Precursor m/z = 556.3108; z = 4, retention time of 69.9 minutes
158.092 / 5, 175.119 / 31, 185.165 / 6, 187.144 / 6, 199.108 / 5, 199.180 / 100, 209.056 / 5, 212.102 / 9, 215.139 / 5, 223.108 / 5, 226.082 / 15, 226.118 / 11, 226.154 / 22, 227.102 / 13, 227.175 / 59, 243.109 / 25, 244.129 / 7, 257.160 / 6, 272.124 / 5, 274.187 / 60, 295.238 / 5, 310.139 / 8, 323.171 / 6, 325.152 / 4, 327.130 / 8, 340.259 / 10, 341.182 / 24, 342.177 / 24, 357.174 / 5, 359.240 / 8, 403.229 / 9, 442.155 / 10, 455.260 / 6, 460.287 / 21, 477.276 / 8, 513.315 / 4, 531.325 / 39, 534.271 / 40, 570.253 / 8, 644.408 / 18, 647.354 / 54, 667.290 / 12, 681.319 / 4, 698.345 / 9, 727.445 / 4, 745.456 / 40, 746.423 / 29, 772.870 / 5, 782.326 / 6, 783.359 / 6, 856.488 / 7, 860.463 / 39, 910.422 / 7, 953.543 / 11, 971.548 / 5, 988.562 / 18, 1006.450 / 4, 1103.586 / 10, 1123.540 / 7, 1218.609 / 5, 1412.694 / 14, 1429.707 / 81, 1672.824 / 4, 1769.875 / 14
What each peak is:
y1: 175.119
y2: 274.187
y3: 403.229
y4: 534.271
y5: 647.354
y6: 746.423
y7: 860.463
y8: 988.562
y9: 1103.586
y10: 1218.609
y12: 1429.707
y13^2+: 772.870
y14: 1672.824
y15: 1769.875
b2: 227.175
b3: 340.259
y1-NH3: 158.092
y2-NH3: 257.160
y12-NH3: 1412.694
a2: 199.180
internal-PN: 212.102
internal-PK: 226.154
internal-KD: 244.129
internal-DPN: 327.130
internal-PKD: 341.182
internal-DPND: 442.155
internal-PNDDK: 570.253
Matches:
  ILLIPKDPNDDKNVIMEVR	0.99
Precursor error: +0.0 ppm | Explained intensity: 64% | Backbone bonds with an ion: 16 of 18 | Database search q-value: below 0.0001 | Protein match: Peptide chain release factor 1 (prfA, A0A0B6ATX2) | Protein positions: 97-115 | Species: Priestia megaterium
Looks chimeric with: NQVIENPETIATAIR (3+), giving b2 243.109, b3 342.177, y3 359.240, b4 455.260, y4 460.287, y5 531.325, y6 644.408, b6 698.345, y7 745.456, y9 971.548

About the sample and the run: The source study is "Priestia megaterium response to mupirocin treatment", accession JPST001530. The origin of the sample is Priestia megaterium NBRC 15308 = ATCC 14581. Conditions of this sample: strain: NBRC 15308 (ATCC 14581). Protease for the digest: trypsin. Spectra were acquired on Q Exactive.